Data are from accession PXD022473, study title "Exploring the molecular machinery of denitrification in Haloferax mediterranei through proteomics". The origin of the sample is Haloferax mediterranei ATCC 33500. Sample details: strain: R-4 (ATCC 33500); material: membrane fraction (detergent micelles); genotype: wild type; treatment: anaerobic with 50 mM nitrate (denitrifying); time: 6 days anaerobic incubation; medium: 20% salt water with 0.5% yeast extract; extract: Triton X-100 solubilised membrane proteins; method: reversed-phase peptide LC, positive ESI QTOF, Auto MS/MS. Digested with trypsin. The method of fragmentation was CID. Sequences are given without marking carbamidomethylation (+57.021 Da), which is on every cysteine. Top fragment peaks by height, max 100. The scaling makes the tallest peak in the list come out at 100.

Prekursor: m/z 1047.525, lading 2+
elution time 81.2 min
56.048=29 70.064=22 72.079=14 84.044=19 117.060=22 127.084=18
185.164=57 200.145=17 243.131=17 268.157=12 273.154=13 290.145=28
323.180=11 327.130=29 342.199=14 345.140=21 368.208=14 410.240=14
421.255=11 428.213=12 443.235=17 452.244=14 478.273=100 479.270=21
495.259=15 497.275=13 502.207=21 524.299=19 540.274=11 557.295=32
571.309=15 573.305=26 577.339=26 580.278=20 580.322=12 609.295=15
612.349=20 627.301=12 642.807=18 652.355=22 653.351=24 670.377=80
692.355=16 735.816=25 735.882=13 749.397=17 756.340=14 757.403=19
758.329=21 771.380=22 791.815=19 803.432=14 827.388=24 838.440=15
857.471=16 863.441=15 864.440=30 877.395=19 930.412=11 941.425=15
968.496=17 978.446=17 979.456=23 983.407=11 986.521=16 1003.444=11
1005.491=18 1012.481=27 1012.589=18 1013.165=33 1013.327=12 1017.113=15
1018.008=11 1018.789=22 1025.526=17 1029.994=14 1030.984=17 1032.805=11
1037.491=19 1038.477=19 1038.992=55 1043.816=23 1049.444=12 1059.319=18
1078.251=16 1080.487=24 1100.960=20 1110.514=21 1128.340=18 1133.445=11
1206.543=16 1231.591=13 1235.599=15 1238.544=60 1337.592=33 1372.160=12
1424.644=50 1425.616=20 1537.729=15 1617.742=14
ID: VLETNLSVEMDNGDVGVFR - probable, 90%
Elemental formula: C89H144N24O32S; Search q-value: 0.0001; From protein: Glutamate dehydrogenase (gdhA1, I3R4R5); Protein's organism: Haloferax mediterranei; Neutral mass: 2093.035 Da; Residues whose order the peaks leave open: V1-L2, T4-N5, E9-M10, G13-D14, V17-R19
Explained peaks:
mz,ion
478.273,y4
670.377,b6
1238.544,y11
185.164,a2
1038.992,prec-NH3 2+
1424.644,y13
1337.592,y12
557.295,b5
327.130,internal ETN-H2O
577.339,y5
653.351,b6-NH3
652.355,b6-H2O
345.140,internal ETN
84.044,imm. E-H2O
757.403,b7
749.397,y7
978.446,y9
968.496,b9-NH3
863.441,y8
1537.729,y14
941.425,y17 2+
72.079,imm. V
342.199,b3
1231.591,b11
540.274,b5-NH3
421.255,y3